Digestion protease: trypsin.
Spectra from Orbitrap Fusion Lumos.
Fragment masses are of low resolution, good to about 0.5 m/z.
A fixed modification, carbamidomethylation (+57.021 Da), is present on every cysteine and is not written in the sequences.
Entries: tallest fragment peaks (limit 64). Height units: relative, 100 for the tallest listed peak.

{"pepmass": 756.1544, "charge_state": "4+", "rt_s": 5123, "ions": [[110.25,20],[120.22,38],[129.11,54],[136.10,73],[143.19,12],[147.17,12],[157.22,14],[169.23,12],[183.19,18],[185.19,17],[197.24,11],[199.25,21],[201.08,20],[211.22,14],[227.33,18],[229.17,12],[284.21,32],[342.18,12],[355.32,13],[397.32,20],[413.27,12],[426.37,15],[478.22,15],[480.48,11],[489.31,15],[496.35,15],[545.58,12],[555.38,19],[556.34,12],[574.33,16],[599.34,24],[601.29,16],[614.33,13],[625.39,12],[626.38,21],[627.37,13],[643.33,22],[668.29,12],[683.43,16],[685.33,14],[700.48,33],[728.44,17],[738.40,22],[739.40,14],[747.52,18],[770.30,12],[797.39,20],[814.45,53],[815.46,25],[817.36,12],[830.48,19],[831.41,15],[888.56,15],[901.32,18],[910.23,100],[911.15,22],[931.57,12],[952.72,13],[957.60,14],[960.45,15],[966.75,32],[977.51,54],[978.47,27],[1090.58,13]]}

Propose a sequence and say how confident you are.
KLLAEAGFTADKPLTFDLLYNTSDLHK - confident

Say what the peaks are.
y1 = 147.17, y2 = 284.21, y3 = 397.32, y3(2+) = 199.25, y5 = 599.34, y6 = 700.48, y7 = 814.45, y8 = 977.51, y8(2+) = 489.31, y9 = 1090.58, b3 = 355.32, b4 = 426.37, b5 = 555.38, b6 = 626.38, b7 = 683.43, b8 = 830.48, b9 = 931.57, b14(2+) = 728.44, b17(2+) = 910.23, b18(2+) = 966.75, y1-18 = 129.11, y7-17 = 797.39, y8-17 = 960.45, b18-18(2+) = 957.60, Imm-H = 110.25, Imm-F = 120.22, Imm-Y = 136.10, y7 iso1 = 815.46, y8 iso1 = 978.47

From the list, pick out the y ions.
y1, y2, y3, y5, y6, y7, y8 and y9.

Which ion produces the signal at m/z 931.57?
At m/z 931.57 the ion is b9, which denotes the first 9 residues (KLLAEAGFT), charge 1+.

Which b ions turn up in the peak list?
b3, b4, b5, b6, b7, b8, b9, b14, b17 and b18.